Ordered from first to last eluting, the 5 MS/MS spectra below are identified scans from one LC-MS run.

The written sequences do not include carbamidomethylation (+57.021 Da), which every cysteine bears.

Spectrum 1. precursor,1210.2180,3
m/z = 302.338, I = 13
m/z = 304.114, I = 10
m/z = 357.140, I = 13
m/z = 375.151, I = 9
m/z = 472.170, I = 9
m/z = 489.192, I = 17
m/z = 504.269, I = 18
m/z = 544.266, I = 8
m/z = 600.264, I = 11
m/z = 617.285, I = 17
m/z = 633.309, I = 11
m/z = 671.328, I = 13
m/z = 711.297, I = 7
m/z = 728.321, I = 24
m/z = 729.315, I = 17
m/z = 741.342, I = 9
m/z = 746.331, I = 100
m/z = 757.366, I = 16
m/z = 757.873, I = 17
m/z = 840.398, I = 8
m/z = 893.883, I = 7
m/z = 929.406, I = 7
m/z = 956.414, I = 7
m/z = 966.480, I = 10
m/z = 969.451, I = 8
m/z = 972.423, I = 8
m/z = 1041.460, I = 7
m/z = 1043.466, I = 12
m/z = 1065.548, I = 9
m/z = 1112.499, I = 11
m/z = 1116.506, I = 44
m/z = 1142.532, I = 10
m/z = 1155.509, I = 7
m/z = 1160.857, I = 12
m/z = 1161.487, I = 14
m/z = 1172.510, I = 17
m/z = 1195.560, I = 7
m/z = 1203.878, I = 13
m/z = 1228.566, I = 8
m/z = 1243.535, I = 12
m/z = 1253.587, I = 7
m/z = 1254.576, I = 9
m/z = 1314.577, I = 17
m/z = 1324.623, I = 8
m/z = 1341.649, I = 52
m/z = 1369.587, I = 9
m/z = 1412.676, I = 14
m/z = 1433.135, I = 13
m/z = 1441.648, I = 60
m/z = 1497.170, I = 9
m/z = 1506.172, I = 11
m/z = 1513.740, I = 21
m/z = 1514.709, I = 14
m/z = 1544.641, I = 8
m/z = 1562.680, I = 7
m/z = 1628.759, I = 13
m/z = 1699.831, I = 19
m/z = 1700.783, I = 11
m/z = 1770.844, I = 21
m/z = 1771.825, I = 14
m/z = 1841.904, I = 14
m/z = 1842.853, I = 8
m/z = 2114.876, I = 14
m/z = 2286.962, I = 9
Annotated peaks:
m/z 304.114: b3
m/z 357.140: b4-H2O
m/z 375.151: b4
m/z 472.170: b5-NH3
m/z 489.192: b5
m/z 504.269: y4
m/z 600.264: b6-NH3
m/z 617.285: b6
m/z 633.309: y5
m/z 671.328: y11²⁺
m/z 728.321: b7-H2O
m/z 729.315: b7-NH3
m/z 741.342: PEQEEK internal
m/z 746.331: b7
m/z 757.366: y13²⁺
m/z 757.873: y13²⁺ iso1
m/z 893.883: b17²⁺
m/z 929.406: b18²⁺
m/z 956.414: b19-NH3²⁺
m/z 972.423: b9
m/z 1043.466: b10
m/z 1116.506: y9
m/z 1142.532: y32³⁺
m/z 1172.510: b11
m/z 1203.878: precursor-H2O³⁺
m/z 1228.566: y23²⁺
m/z 1243.535: b12
m/z 1314.577: b13
m/z 1324.623: y11-NH3
m/z 1341.649: y11
m/z 1412.676: y12
m/z 1433.135: y27-NH3²⁺
m/z 1441.648: y27²⁺
m/z 1497.170: y28-H2O²⁺
m/z 1506.172: y28²⁺
m/z 1513.740: y13
m/z 1544.641: b15
m/z 1562.680: b30²⁺
m/z 1628.759: y14
m/z 1699.831: y15
m/z 1770.844: y16
m/z 1841.904: y17
m/z 2114.876: b21
m/z 2286.962: b23
Likeliest peptide: SDTANKEPEAEAATENQAAADTAPKPEQEEKVEE via the M+1 peak
Estimated probability: 99%
Next best: none
Elemental formula: C148H235N41O65
Monoisotopic mass: 3626.6344 Da
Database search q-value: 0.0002
Precursor neutral mass: 3627.632 Da (M+1 peak)

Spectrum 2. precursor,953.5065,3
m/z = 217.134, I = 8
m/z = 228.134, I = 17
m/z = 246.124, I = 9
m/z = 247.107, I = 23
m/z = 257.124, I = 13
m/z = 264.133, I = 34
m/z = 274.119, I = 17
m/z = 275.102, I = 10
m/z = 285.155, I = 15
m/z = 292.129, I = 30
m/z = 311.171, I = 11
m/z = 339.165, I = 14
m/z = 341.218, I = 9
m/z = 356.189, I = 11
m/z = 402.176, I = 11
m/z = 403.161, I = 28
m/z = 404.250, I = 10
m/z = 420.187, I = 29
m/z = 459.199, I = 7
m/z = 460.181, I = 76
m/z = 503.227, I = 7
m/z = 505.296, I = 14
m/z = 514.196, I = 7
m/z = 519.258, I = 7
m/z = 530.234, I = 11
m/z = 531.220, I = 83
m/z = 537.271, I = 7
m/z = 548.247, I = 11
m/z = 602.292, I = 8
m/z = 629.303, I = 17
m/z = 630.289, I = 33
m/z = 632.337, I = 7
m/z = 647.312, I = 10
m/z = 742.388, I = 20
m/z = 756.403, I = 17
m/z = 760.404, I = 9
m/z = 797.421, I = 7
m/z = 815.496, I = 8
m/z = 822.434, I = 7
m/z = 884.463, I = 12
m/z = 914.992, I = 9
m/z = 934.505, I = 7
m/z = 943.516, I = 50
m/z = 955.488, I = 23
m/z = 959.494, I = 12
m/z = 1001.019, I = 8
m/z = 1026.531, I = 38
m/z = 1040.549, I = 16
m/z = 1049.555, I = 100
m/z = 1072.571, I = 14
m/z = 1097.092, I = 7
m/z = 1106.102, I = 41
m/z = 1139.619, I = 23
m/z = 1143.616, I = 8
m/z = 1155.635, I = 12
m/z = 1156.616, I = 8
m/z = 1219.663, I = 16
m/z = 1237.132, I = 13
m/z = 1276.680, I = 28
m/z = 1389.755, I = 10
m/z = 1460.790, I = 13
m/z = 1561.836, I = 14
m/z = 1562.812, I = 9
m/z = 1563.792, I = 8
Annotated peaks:
m/z 228.134: GAV internal
m/z 257.124: QGA internal
m/z 264.133: a2
m/z 274.119: b2-H2O
m/z 275.102: b2-NH3
m/z 292.129: b2
m/z 341.218: GAVL internal
m/z 402.176: b3-H2O
m/z 403.161: b3-NH3
m/z 404.250: y4
m/z 420.187: b3
m/z 459.199: b4-H2O
m/z 460.181: b4-NH3
m/z 505.296: y5
m/z 530.234: b5-H2O
m/z 531.220: b5-NH3
m/z 548.247: b5
m/z 629.303: b6-H2O
m/z 630.289: b6-NH3
m/z 647.312: b6
m/z 742.388: b7-H2O
m/z 756.403: y8
m/z 760.404: b7
m/z 884.463: y9
m/z 914.992: y19²⁺
m/z 934.505: y20-H2O²⁺
m/z 943.516: y20²⁺
m/z 955.488: y10
m/z 1001.019: y21²⁺
m/z 1026.531: y11
m/z 1040.549: y22-H2O²⁺
m/z 1049.555: y22²⁺
m/z 1097.092: y23-H2O²⁺
m/z 1106.102: y23²⁺
m/z 1139.619: y12
m/z 1155.635: y24²⁺
m/z 1219.663: y26²⁺
m/z 1276.680: y13
m/z 1389.755: y14
m/z 1460.790: y15
m/z 1561.836: y16
m/z 1563.792: b16-H2O
Likeliest peptide: QYQGAVLPDGPGLTALHLAAQGGHTGTVK via the M+1 peak
Estimated probability: 99%
Next best: none
Elemental formula: C126H201N37O39
Monoisotopic mass: 2856.4882 Da
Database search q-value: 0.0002
Precursor neutral mass: 2857.498 Da (M+1 peak)

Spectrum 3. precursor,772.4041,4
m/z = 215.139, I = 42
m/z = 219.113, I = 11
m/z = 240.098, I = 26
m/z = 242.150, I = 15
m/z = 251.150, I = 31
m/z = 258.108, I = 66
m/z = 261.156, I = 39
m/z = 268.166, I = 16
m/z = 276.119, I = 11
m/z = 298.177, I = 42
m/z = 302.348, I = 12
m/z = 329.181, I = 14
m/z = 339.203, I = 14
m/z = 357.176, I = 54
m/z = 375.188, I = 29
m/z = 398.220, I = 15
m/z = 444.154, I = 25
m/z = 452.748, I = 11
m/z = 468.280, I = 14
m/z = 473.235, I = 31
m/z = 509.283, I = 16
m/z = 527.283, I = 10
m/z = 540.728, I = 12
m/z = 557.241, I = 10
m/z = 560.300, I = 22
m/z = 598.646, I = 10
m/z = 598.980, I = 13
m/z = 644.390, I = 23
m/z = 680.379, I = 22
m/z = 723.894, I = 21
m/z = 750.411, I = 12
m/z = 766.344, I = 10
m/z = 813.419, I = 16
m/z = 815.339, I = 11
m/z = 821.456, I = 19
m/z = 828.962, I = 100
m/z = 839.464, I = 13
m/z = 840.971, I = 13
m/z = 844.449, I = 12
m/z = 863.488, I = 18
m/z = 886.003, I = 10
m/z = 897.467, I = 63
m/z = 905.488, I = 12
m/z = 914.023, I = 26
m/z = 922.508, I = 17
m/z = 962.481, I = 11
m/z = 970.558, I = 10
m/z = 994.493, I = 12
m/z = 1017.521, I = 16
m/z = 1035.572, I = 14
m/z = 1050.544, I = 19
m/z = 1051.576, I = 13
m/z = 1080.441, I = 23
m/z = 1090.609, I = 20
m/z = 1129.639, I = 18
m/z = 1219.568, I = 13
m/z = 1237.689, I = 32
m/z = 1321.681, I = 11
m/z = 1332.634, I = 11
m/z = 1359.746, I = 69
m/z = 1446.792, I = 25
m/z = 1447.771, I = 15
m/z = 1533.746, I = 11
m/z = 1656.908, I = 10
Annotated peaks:
m/z 251.150: b2
m/z 261.156: y2
m/z 444.154: PACD internal
m/z 452.748: b8-H2O²⁺
m/z 473.235: y4
m/z 509.283: b9-H2O²⁺
m/z 557.241: PACDI internal
m/z 598.646: y16³⁺
m/z 598.980: y16³⁺ iso1
m/z 750.411: b6
m/z 813.419: y14²⁺
m/z 821.456: b7
m/z 839.464: y7
m/z 897.467: y16²⁺
m/z 905.488: b8-NH3
m/z 922.508: b8
m/z 1035.572: b9
m/z 1237.689: y11
m/z 1447.771: y13-H2O
Likeliest peptide: HLKEELATLQEPACDIGEVIRPLPDNK via the M+1 peak
Estimated probability: 85%
Next best: none
Elemental formula: C134H221N37O44S
Monoisotopic mass: 3084.5914 Da
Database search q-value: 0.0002
Precursor neutral mass: 3085.587 Da (M+1 peak)

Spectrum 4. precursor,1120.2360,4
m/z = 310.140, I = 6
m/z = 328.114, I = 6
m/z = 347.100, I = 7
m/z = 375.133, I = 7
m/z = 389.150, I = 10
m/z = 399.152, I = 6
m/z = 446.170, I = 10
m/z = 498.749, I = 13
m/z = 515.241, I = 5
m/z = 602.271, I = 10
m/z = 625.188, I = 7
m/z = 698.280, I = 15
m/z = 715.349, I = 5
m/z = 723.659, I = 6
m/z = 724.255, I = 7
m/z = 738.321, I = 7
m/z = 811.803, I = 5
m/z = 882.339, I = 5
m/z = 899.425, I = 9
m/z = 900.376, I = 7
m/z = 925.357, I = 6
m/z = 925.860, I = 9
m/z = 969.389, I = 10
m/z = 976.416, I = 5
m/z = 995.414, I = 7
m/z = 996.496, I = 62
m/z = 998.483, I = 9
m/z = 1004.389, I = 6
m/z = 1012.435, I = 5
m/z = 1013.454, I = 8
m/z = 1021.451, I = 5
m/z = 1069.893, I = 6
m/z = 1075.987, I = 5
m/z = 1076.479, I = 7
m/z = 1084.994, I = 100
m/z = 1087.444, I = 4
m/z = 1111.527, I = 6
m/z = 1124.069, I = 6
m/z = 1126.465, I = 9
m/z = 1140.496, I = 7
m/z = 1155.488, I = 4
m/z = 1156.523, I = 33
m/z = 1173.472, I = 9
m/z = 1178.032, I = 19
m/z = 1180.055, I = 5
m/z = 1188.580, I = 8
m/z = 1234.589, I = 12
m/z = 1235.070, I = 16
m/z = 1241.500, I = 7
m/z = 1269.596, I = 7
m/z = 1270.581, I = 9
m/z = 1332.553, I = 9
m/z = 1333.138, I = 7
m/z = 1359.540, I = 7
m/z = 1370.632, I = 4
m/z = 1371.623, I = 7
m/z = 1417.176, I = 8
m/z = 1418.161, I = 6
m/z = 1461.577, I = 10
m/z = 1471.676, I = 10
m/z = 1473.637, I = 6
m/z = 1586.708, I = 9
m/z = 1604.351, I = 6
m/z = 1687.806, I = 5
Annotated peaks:
m/z 310.140: PPD internal
m/z 347.100: CDA internal
m/z 375.133: b3
m/z 389.150: CLD internal
m/z 446.170: b4
m/z 498.749: y9²⁺
m/z 515.241: y4
m/z 602.271: y5
m/z 698.280: PPDCID internal
m/z 715.349: y6
m/z 723.659: y19³⁺
m/z 724.255: b6
m/z 738.321: PTHCIE internal
m/z 899.425: y8
m/z 925.357: b15²⁺
m/z 925.860: b15²⁺ iso1
m/z 996.496: y9
m/z 1004.389: b17²⁺
m/z 1075.987: y19-H2O²⁺
m/z 1076.479: y19-NH3²⁺
m/z 1084.994: y19²⁺
m/z 1140.496: y20-H2O²⁺
m/z 1156.523: y10
m/z 1178.032: y21²⁺
m/z 1234.589: y22²⁺
m/z 1269.596: y11
m/z 1332.553: b11
m/z 1370.632: y12
m/z 1461.577: b12
m/z 1471.676: y13
m/z 1586.708: y14
Likeliest peptide: VCDAYDPTHCIECLDSAIGEPPDCIDTTICPPSLSHCAK via the M+3 peak
Estimated probability: 99%
Next best: none
Elemental formula: C185H288N50O67S6
Monoisotopic mass: 4473.8990 Da
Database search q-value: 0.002
Precursor neutral mass: 4476.915 Da (M+3 peak)

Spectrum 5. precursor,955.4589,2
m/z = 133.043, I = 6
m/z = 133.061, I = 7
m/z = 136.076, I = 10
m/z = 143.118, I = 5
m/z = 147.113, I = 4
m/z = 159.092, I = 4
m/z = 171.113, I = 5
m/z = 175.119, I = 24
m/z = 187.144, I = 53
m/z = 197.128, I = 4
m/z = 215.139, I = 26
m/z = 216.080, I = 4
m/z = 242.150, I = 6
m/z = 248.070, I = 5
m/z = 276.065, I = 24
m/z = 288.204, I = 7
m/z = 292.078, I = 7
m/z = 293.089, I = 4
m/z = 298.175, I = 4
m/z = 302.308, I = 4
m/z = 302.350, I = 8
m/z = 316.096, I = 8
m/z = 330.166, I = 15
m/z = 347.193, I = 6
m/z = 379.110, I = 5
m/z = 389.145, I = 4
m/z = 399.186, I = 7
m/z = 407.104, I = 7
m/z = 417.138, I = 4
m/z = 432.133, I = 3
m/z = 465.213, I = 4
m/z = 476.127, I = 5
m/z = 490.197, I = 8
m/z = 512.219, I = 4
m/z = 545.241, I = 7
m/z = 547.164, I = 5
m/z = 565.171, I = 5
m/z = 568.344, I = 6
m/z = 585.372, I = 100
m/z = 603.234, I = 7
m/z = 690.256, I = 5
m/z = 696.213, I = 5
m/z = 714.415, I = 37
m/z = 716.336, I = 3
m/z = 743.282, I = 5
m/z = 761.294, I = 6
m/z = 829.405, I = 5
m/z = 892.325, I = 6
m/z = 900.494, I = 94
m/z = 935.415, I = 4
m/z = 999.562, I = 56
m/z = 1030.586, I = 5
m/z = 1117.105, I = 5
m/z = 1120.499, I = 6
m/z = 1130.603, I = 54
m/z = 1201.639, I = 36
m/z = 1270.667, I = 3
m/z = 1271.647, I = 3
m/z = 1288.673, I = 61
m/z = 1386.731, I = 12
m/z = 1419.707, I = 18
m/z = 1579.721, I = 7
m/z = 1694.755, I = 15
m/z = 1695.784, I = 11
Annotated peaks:
m/z 133.043: immonium C(cam)
m/z 159.092: immonium W
m/z 175.119: y1
m/z 187.144: a2
m/z 197.128: b2-H2O
m/z 215.139: b2
m/z 248.070: DC-CO internal
m/z 276.065: DC internal
m/z 288.204: y2
m/z 292.078: CM internal
m/z 298.175: PSL internal
m/z 330.166: b3
m/z 379.110: CMS internal
m/z 407.104: DCM internal
m/z 490.197: b4
m/z 568.344: y5-NH3
m/z 585.372: y5
m/z 690.256: b6-H2O
m/z 714.415: y6
m/z 761.294: b7-H2O
m/z 900.494: y7
m/z 999.562: y8
m/z 1130.603: y9
m/z 1201.639: y10
m/z 1270.667: y11-H2O
m/z 1271.647: y11-NH3
m/z 1288.673: y11
m/z 1419.707: y12
m/z 1694.755: y14
Likeliest peptide: TIDCMSAMVWEPSLIR via the M+1 peak
Estimated probability: 99%
Next best: none
Elemental formula: C82H133N21O25S3
Monoisotopic mass: 1907.8944 Da
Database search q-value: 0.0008
Precursor neutral mass: 1908.903 Da (M+1 peak)

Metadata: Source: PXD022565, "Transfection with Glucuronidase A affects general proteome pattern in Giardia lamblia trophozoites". The sample was prepared from Giardia duodenalis assemblage B. Sample details: strain: WBC6; material: trophozoites; genotype: wild type (untransfected); medium: modified TYI-S-33. Digestion of the proteins employed trypsin. Mass spectrometer: Q Exactive HF. Fragmentation method: HCD.